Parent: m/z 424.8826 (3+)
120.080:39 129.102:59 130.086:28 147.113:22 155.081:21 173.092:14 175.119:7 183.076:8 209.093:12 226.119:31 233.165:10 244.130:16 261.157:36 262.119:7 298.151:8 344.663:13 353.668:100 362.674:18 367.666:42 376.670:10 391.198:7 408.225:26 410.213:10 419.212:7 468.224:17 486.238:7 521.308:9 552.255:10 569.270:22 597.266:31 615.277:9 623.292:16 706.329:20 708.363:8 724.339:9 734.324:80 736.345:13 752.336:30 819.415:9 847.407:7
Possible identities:
* EAEREHIFNK	almost certain
Modifications: none | Molecular formula: C55H85N17O18 | Error: +0.1 ppm | Matched intensity: 62% | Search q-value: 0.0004 | Protein: Transcription termination/antitermination protein NusA (nusA, D5RDJ3) | Location: 126-135
Peaks accounted for:
120.080 39 immonium F
129.102 59 y1-H2O
130.086 28 y1-NH3
147.113 22 y1
155.081 21 none
173.092 14 a2
175.119 7 none
183.076 8 b2-H2O
209.093 12 none
226.119 31 none
233.165 10 none
244.130 16 y2-NH3
261.157 36 y2
262.119 7 internal FN
298.151 8 none
344.663 13 none
353.668 100 none
362.674 18 none
367.666 42 b6-H2O^2
376.670 10 b6^2
391.198 7 y3-NH3
408.225 26 y3
410.213 10 none
419.212 7 prec-NH3^3
468.224 17 b4-H2O
486.238 7 b4
521.308 9 y4
552.255 10 internal EREH
569.270 22 none
597.266 31 b5-H2O
615.277 9 b5
623.292 16 none
706.329 20 none
708.363 8 none
724.339 9 a6
734.324 80 b6-H2O
736.345 13 none
752.336 30 b6
819.415 9 none
847.407 7 b7-H2O

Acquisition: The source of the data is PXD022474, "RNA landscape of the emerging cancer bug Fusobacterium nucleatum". The sample under study is from Fusobacterium nucleatum subsp. nucleatum ATCC 23726. The sample: strain: ATCC 23726. The sample was digested using trypsin. The spectra come from Orbitrap Fusion, and fragmentation was by HCD.